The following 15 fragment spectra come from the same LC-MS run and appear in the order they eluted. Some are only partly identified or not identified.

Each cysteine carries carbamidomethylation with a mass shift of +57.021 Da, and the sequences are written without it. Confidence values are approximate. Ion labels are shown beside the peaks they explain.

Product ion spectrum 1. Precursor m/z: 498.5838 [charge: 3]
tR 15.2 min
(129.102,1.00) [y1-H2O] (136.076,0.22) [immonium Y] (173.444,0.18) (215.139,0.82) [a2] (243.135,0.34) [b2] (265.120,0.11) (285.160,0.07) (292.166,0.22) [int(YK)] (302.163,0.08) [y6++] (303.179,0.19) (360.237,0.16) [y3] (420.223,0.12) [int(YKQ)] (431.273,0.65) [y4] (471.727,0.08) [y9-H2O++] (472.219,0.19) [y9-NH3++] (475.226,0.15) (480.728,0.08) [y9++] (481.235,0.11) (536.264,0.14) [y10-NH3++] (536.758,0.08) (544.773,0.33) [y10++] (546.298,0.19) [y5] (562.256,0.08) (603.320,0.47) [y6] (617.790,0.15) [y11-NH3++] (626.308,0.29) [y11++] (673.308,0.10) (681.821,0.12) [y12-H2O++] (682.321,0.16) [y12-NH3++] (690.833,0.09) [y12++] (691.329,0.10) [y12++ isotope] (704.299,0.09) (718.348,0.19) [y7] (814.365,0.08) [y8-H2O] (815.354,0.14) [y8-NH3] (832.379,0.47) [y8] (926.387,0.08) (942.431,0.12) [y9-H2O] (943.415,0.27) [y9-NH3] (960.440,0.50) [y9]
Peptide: LEYKQNN[Deamidated]GDAGRK
Confidence in the match: near certain, 99%
Modifications: deamidation on N7 | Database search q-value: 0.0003

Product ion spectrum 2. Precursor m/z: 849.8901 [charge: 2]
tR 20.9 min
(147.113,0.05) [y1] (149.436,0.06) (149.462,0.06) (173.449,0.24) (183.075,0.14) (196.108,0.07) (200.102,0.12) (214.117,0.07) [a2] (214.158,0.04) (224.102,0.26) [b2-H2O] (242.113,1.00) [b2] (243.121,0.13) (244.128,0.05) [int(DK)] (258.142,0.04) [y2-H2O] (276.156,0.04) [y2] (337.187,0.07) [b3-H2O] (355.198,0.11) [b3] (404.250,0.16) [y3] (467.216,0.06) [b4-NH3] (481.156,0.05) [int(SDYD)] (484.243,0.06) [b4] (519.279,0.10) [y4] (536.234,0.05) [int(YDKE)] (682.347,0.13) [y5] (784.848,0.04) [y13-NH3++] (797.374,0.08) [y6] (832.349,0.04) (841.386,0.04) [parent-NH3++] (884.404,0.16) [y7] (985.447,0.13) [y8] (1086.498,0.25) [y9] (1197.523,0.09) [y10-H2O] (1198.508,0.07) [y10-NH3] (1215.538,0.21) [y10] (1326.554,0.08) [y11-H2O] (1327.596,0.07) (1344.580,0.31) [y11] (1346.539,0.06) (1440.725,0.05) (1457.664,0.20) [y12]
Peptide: [Acetyl]-AQIEETTSDYDKEK
Confidence in the match: likely, 80%

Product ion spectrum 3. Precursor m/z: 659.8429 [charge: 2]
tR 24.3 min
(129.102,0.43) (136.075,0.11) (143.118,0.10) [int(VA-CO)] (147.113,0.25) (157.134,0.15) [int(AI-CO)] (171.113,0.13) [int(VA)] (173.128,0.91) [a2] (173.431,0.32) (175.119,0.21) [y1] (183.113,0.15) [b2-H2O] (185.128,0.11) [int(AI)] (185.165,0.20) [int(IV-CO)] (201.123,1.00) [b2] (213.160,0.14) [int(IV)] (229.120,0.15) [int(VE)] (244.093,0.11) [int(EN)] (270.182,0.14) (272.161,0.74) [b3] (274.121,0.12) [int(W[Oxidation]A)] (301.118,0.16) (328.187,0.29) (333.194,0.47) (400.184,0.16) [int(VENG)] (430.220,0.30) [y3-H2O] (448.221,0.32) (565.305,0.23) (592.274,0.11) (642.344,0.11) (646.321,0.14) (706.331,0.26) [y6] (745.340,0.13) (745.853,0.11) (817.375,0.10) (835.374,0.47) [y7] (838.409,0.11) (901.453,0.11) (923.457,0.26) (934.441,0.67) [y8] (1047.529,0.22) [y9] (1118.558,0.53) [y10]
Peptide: TVAIVENGSW[Oxidation]AR
Confidence in the match: likely, 70%

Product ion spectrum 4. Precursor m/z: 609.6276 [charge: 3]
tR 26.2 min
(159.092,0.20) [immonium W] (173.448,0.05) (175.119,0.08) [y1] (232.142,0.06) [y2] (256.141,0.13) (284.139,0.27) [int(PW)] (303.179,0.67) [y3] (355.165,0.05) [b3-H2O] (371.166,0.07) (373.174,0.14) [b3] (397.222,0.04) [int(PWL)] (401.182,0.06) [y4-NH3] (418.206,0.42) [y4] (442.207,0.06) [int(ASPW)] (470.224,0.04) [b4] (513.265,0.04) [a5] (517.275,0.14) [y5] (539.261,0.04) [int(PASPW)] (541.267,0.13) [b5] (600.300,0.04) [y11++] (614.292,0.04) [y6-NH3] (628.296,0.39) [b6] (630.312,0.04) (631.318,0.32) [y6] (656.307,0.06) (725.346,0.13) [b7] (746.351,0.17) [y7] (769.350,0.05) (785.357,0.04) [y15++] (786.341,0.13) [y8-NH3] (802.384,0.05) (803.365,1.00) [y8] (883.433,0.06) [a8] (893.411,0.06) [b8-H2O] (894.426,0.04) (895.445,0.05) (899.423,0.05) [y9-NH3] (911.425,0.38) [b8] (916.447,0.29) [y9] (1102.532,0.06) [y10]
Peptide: KEDPASPWLGDNVN[Deamidated]AGR
Confidence in the match: near certain, 99%
Modifications: deamidation on N14 | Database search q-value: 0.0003

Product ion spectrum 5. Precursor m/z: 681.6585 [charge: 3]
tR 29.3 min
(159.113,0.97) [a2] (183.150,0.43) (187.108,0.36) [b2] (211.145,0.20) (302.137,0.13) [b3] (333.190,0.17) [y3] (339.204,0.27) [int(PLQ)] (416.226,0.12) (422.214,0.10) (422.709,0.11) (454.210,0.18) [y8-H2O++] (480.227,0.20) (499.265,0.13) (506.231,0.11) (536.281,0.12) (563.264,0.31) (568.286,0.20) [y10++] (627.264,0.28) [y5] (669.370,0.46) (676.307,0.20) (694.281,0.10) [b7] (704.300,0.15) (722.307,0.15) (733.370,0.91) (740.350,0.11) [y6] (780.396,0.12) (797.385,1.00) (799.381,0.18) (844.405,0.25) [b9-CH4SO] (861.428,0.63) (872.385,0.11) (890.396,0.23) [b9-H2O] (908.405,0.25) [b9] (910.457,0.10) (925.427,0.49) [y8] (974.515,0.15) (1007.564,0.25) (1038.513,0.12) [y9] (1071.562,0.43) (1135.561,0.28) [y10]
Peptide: SVDTSM[Oxidation]GLTPLQGLMM[Dioxidation]GTR
Confidence in the match: toss-up, 45%
Not ruled out: SVDTSM[Oxidation]GLTPLQGLM[Dioxidation]MGTR - toss-up, 45%

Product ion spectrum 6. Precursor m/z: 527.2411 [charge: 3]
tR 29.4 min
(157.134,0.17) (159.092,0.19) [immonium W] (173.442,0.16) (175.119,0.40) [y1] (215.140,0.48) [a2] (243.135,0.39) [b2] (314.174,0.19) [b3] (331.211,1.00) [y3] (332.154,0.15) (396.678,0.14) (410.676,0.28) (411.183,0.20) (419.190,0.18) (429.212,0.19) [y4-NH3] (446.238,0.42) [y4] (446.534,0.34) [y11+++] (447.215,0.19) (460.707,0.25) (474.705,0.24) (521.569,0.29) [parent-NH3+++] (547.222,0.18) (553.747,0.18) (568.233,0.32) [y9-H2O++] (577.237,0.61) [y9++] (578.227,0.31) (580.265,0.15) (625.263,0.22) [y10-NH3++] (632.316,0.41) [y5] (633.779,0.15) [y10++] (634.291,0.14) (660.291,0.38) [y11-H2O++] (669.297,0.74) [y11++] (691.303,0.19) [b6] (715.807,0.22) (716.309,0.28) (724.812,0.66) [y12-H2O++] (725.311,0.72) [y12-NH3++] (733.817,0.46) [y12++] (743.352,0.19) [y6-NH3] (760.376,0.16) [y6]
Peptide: LEALPEEQWDGVR with a calcium ion in place of two protons (+37.947 Da) (unlocalised)
Confidence in the match: very likely, 90%

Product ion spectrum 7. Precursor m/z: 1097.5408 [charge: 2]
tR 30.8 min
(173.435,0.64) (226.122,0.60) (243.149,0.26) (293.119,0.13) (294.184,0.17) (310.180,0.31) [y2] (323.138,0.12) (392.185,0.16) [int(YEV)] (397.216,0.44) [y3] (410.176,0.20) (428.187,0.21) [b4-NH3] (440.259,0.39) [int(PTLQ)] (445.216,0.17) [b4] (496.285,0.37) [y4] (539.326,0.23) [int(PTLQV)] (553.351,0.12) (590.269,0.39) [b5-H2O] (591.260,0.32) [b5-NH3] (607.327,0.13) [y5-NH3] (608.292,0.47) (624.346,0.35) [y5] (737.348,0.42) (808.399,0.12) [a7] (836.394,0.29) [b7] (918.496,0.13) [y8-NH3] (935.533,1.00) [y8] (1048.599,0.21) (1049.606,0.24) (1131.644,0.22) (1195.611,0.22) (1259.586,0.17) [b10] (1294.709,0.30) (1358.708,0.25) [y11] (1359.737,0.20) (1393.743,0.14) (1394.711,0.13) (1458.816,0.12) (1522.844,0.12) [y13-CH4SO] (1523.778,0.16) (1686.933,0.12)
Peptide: DSNKYEVYM[Oxidation]LPTLQVSYK
Confidence in the match: very likely, 90%
Modifications: oxidation on M9 | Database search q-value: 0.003

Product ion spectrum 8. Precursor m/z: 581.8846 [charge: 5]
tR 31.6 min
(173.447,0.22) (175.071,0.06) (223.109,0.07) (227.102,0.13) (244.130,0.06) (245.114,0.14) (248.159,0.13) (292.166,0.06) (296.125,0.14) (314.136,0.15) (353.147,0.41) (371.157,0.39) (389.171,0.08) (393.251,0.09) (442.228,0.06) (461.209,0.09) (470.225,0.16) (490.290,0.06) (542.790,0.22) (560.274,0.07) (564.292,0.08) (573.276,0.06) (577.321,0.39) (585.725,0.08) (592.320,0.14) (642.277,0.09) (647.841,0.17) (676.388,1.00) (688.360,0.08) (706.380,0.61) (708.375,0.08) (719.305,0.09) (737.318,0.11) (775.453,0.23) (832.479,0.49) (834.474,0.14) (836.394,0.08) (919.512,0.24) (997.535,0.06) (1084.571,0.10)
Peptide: no reliable match

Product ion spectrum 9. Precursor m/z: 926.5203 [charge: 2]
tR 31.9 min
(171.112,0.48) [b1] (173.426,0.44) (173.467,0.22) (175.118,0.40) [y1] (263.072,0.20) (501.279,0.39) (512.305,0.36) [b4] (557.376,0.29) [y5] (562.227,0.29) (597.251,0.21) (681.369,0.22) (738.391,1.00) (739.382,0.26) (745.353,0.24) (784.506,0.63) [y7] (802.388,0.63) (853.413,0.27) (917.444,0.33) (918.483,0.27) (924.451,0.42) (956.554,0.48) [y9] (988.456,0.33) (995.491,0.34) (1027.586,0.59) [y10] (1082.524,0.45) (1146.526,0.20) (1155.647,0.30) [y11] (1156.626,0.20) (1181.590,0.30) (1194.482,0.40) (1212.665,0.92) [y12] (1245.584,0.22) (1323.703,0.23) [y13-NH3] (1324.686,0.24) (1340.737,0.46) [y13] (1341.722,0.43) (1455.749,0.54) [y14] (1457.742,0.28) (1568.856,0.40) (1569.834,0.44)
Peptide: [Acetyl]-KLLDQGQAGDNIGVLLR
Confidence in the match: very likely, 90%
Modifications: acetylation on the N-terminus | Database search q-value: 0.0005

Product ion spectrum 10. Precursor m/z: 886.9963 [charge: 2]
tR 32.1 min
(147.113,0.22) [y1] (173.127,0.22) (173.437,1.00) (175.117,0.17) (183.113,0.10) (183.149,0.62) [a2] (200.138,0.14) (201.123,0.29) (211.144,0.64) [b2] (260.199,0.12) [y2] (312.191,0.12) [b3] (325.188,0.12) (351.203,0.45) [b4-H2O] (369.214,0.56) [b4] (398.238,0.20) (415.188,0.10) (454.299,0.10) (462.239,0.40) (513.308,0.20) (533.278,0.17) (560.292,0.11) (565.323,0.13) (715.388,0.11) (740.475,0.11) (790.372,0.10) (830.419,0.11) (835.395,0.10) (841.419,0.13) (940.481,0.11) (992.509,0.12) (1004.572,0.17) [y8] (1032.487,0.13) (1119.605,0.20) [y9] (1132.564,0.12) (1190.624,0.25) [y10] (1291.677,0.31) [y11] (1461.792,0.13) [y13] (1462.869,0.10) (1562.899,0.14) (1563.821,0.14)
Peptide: [Delta:H(2)C(2)]-IATGLTADCTKLELLK
Confidence in the match: very likely, 90%
Modifications: an acetaldehyde adduct on the N-terminus | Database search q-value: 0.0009

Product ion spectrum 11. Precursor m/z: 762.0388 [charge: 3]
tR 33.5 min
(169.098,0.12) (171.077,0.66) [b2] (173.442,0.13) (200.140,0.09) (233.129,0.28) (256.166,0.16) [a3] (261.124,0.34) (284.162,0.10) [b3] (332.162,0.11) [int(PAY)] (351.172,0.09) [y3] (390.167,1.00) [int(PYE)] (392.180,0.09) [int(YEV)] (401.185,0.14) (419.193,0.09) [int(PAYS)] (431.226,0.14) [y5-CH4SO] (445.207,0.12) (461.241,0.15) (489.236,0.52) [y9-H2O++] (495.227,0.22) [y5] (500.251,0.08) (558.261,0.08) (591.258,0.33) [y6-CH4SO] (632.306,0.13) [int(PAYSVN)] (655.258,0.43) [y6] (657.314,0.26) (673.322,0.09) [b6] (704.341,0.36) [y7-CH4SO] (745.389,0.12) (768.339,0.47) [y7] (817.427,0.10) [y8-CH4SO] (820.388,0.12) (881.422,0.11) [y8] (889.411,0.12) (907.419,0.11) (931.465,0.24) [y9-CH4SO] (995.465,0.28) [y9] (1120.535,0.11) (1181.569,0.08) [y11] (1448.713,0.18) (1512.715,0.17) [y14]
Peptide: [Acetyl]-AGIPYEVPAYSVNIICGSGM[Oxidation]K
Confidence in the match: very likely, 85%
Modifications: acetylation on the N-terminus and oxidation on M20 | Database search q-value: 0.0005

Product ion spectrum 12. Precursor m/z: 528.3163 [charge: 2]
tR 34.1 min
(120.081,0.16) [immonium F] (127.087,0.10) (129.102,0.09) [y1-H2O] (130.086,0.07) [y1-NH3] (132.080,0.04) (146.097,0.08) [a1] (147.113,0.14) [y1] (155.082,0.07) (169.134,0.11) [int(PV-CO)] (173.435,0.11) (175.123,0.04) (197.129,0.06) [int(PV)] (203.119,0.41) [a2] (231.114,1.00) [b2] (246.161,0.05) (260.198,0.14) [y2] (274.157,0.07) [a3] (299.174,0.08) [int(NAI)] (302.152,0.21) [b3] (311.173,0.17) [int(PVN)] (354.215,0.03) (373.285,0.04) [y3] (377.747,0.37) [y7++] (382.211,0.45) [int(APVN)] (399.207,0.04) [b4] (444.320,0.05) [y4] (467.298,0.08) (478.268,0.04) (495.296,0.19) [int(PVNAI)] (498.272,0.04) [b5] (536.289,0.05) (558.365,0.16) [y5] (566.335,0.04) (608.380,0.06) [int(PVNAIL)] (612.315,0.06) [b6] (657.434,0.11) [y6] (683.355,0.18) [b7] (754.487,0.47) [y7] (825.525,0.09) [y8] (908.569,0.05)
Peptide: [Delta:H(2)C(2)]-FGAPVNAILK
Confidence in the match: likely, 75%

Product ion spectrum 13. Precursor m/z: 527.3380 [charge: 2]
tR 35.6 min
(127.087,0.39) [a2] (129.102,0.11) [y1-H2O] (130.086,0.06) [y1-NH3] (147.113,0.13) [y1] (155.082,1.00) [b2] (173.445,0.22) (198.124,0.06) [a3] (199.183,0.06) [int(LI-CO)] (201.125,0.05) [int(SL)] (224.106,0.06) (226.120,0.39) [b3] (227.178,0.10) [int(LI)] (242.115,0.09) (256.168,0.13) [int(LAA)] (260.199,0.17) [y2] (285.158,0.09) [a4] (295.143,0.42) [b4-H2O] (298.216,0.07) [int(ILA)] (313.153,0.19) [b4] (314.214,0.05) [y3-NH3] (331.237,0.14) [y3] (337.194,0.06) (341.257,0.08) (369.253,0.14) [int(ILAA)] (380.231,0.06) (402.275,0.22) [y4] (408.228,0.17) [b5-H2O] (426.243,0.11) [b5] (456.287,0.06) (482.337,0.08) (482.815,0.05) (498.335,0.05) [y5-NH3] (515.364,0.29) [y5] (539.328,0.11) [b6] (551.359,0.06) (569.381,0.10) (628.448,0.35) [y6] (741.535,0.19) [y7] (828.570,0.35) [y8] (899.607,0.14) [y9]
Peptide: [Delta:H(2)C(2)]-AGASLILAALK
Confidence in the match: very likely, 90%
Modifications: an acetaldehyde adduct on the N-terminus | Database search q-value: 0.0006

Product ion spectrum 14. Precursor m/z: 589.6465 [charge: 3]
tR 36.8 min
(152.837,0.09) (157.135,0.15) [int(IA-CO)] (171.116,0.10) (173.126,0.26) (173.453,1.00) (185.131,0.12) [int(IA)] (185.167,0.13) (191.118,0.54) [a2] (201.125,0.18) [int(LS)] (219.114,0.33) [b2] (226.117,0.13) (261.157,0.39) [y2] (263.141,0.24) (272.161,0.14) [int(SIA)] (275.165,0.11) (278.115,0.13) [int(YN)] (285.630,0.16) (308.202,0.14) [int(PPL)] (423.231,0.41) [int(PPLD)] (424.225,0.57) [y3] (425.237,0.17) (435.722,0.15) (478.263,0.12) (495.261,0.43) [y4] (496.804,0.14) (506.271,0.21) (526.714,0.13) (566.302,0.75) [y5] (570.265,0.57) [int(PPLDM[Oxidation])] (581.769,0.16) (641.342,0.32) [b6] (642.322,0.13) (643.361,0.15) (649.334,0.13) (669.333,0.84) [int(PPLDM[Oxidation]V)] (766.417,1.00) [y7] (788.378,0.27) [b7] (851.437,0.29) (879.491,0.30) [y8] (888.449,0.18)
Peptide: FAPPLDM[Oxidation]VLSIAAYNK as its M+1 isotope
Confidence in the match: near certain, 98%
Modifications: oxidation on M7 | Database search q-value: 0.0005

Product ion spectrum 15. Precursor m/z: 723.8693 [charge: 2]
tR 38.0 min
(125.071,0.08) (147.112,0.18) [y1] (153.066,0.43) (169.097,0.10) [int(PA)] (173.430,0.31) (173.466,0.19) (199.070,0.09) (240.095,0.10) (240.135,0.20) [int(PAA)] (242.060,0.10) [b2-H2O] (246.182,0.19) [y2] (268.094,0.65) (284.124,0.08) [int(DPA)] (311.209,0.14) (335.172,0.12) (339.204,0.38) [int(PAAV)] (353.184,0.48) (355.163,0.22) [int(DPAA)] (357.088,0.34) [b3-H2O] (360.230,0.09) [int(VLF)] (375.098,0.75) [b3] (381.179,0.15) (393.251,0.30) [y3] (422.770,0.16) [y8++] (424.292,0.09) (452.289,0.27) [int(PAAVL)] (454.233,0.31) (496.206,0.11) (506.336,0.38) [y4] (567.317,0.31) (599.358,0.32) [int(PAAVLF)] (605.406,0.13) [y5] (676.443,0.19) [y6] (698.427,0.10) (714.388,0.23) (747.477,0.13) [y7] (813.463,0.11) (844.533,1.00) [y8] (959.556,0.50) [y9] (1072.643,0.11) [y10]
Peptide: [Acetyl]-CGDIDPAAVLFVK
Confidence in the match: very likely, 85%
Modifications: acetylation on the N-terminus | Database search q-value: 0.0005

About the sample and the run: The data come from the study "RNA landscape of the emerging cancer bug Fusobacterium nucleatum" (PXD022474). Sample: Fusobacterium nucleatum subsp. nucleatum ATCC 23726. Proteins alkylated, acetone precipitated and trypsin digested; peptides desalted and analysed by nano LC-MS/MS on an Orbitrap Fusion with PicoView ion source. The sample: strain: ATCC 23726. Protease for the digest: trypsin. The peptide ions were fragmented by HCD; the mass spectrometer was Orbitrap Fusion.